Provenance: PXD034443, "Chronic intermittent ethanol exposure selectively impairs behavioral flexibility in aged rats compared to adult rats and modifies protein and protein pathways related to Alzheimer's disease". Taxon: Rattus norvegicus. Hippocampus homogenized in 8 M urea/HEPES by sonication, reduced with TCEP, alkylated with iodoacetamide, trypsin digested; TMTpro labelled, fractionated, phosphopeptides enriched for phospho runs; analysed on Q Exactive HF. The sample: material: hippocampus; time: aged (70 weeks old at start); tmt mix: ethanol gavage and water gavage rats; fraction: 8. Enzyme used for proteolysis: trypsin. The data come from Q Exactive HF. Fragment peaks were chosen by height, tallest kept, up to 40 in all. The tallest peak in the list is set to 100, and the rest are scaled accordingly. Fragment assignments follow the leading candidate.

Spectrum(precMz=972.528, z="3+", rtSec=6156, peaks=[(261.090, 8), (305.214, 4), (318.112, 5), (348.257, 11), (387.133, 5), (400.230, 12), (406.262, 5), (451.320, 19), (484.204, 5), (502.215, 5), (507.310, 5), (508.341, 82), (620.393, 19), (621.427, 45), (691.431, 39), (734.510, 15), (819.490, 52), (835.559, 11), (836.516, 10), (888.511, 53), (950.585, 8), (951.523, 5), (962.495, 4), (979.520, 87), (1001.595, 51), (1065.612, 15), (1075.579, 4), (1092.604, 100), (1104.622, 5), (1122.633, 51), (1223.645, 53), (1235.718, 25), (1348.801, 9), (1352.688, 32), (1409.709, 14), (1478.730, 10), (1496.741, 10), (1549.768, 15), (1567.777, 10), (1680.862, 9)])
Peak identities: 261.090 = internal ME, 305.214 = whole tag, 318.112 = internal MEG, 406.262 = b1, 451.320 = y1, 507.310 = b2, 508.341 = y2, 620.393 = b3, 621.427 = y3, 691.431 = b4, 734.510 = y4, 819.490 = b5, 835.559 = y5, 950.585 = y6, 951.523 = a6, 962.495 = b6-NH3, 979.520 = b6, 1065.612 = y7, 1075.579 = b7-NH3, 1092.604 = b7, 1104.622 = y8-H2O, 1122.633 = y8, 1223.645 = b8, 1235.718 = y9, 1348.801 = y10, 1352.688 = b9, 1409.709 = b10, 1478.730 = b11-H2O, 1496.741 = b11, 1549.768 = b12-H2O, 1567.777 = b12, 1680.862 = b13
Top candidate: (+304.21)-TTLAQC(+57.02)LMEGSAILGDDTLLGK(+304.21)
Conf.: 99%
Alternative assignments: none
Taxon: Rattus norvegicus
Precursor neutral mass: 2914.562 Da
Residues the ladder does not order: none